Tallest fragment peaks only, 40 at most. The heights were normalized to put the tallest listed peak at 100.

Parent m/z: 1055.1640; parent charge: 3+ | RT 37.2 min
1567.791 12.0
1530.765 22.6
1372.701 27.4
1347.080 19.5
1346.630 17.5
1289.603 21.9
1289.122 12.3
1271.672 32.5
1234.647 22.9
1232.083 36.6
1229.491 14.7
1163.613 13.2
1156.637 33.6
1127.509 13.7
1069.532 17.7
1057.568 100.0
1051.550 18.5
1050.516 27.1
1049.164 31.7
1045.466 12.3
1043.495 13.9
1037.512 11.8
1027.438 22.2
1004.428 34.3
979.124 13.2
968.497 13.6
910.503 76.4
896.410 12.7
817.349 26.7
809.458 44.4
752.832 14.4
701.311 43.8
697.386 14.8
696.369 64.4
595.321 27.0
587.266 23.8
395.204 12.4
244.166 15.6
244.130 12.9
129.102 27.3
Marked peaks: {"y9": 1057.57, "y8": 910.50, "y6": 696.37, "y7": 809.46, "b6": 701.31, "y22(2+)": 1232.08, "b18(2+)": 1004.43, "y10": 1156.64, "y11": 1271.67, "p-H2O(3+)": 1049.16, "y12": 1372.70, "y5": 595.32, "b14(2+)": 817.35, "b5": 587.27, "y14": 1530.77, "b9": 1027.44, "y24(2+)": 1346.63, "b11": 1229.49, "b13(2+)": 752.83, "b20(2+)": 1127.51, "y26(3+)": 979.12, "DK internal": 244.13, "y3": 395.20, "y23(2+)": 1289.12, "b19-NH3(2+)": 1045.47}
Suggested sequence: LDDKDNPNDSDKFEGTTDVFTLTSLYGR (prob. 99%)
Modifications: none | Calculated monoisotopic mass: 3162.4629 Da | Precursor error: +2.3 ppm | Cleavages seen: 17 of 27 | Protein: DUF3078 domain-containing protein (Celly_1520, F0R9L2) | Taxon: Cellulophaga lytica | Observed mass: 3162.470 Da

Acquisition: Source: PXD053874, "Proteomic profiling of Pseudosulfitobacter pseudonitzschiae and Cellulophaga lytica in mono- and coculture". Species listed for the study: Cellulophaga lytica and Pseudosulfitobacter pseudonitzschiae. Sample details: material: cells from agar colonies; medium: RMAR agar (1.2% agar). Enzyme: trypsin. Measured on Orbitrap Exploris 480 (HCD).